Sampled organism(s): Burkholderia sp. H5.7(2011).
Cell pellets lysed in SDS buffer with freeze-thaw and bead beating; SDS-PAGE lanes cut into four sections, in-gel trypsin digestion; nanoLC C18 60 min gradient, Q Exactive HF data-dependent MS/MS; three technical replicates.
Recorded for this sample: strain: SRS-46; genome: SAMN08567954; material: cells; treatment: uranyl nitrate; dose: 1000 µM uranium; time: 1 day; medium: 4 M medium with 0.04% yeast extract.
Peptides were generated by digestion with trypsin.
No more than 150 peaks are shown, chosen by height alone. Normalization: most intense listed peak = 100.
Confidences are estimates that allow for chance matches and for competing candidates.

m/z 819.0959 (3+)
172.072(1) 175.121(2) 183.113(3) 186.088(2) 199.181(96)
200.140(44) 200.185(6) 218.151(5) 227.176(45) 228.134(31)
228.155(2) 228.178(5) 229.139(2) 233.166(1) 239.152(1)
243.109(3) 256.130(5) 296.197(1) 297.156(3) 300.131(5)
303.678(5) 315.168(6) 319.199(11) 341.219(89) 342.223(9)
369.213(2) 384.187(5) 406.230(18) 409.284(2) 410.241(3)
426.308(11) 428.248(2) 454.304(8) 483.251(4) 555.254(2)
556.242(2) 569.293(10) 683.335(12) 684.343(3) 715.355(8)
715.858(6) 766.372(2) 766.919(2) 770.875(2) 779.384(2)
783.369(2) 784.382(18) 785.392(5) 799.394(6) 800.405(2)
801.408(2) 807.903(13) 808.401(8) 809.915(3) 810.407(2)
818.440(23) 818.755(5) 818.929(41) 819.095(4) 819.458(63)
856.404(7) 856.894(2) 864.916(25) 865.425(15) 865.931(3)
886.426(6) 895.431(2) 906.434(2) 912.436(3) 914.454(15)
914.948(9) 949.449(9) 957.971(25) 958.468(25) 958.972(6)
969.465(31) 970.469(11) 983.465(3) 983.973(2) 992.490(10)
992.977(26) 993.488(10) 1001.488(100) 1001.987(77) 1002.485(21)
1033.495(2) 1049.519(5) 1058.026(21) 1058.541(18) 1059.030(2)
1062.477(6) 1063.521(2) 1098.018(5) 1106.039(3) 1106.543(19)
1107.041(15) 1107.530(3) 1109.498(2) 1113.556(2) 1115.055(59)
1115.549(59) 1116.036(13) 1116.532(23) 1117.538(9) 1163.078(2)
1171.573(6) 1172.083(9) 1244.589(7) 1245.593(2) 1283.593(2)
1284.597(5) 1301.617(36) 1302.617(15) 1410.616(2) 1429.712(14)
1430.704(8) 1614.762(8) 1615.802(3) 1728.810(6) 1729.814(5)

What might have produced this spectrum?
IINISSVNGQKGQFGQTNYSTAK
Match confidence: 99%

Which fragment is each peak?
y2 +AK: 218.151
y3 +T: 319.199
y4 +S: 406.230
y5 +Y: 569.293
y6 +N: 683.335
y7 +T: 784.382
y8 +Q: 912.436
y9 +G: 969.465
y10 +F: 1116.532
y11 +Q: 1244.589
y12 +G: 1301.617
y13 +K: 1429.712
y13++: 715.355
y14++ +Q: 779.384
y15++ +G: 807.903
y16 +N: 1728.810
y16++: 864.916
y17++ +V: 914.454
y18++ +S: 957.971
y19++ +S: 1001.488
y20++ +I: 1058.026
y21++ +N: 1115.055
y22++ +I: 1171.573
b2 +II: 227.176
b3 +N: 341.219
b4 +I: 454.304
y2-H2O: 200.140
y7-H2O: 766.372
y7-NH3++: 384.187
y12-H2O: 1283.593
y12-NH3: 1284.597
y14-NH3++: 770.875
y15-NH3++: 799.394
y16-NH3++: 856.404
y18-NH3++: 949.449
y19-H2O++: 992.490
y19-NH3++: 992.977
y20-NH3++: 1049.519
y21-H2O++: 1106.039
y21-NH3++: 1106.543
y22-NH3++: 1163.078
a2: 199.181
a4: 426.308
precursor+++: 819.095
internal NG: 172.072
internal GQ: 186.088
internal IN: 228.134
internal NIS-H2O: 297.156
internal NGQ: 300.131
internal NIS: 315.168
internal INIS: 428.248
a2 M+1: 200.185
b2 M+1: 228.178
internal IN M+1: 229.139
b3 M+1: 342.223
y6 M+1: 684.343
y13++ M+1: 715.858
y7 M+1: 785.392
y15++ M+1: 808.401
y16++ M+1: 865.425
y16++ M+2: 865.931
y17++ M+1: 914.948
y18++ M+1: 958.468
y18++ M+2: 958.972
y9 M+1: 970.469
y19++ M+1: 1001.987
y19++ M+2: 1002.485
y21-NH3++ M+1: 1107.041
y21++ M+1: 1115.549
y10 M+1: 1117.538
y22++ M+1: 1172.083
y11 M+1: 1245.593
y12 M+1: 1302.617
y13 M+1: 1430.704
y16 M+1: 1729.814

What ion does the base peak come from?
Ion: y19++. m/z: 1001.488. Corresponds to the last 19 residues (SSVNGQKGQFGQTNYSTAK), charge 2+.

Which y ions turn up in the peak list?
y2, y3, y4, y5, y6, y7, y8, y9, y10, y11, y12, y13, y14, y15, y16, y17, y18, y19, y20, y21 and y22.

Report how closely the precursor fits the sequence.
The m/z should be 819.0907 in theory, so the error is +6.3 ppm.